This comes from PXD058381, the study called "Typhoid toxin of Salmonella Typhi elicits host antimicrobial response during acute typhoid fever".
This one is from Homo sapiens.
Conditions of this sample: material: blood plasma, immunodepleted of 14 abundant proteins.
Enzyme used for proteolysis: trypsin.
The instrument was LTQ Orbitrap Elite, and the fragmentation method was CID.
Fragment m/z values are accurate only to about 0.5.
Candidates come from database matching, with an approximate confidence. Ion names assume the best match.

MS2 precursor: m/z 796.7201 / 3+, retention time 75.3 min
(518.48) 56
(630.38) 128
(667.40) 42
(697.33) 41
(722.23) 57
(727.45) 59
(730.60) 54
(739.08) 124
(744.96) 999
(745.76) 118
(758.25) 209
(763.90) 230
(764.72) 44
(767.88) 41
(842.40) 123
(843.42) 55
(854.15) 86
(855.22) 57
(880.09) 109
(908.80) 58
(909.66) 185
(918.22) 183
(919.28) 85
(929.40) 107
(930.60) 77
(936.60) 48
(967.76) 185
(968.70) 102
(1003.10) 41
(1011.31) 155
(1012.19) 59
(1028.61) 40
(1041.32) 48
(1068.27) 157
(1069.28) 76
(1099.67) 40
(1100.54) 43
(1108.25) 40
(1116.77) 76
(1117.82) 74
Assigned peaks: 630.38 y5, 929.40 y8 +SPD, 1099.67 y10 +GL, 854.15 y14^2, 918.22 y15^2 +Q, 967.76 y16^2 +V, 1011.31 y17^2 +S, 1068.27 y18^2 +N, 1116.77 y19^2 +P, 744.96 y19^3, 763.90 y20^3 +G, 880.09 b16^2, 936.60 b17^2 +L, 727.45 y6-H2O, 842.40 y7 or b8
Best match: VGPNSVQC[Carbamidomethyl]YHFGLSPDLPIC[Carbamidomethyl]K, almost certain, 99%
Error: -0.7 ppm; Matched intensity: 60%; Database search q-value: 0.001; Protein match: Complement factor H (CFH, P08603); Position in protein: 604-624; Termini: one end was not made by the enzyme; Order not shown by the fragments: C8-F11, G12-L13, S14-D16, P18-K21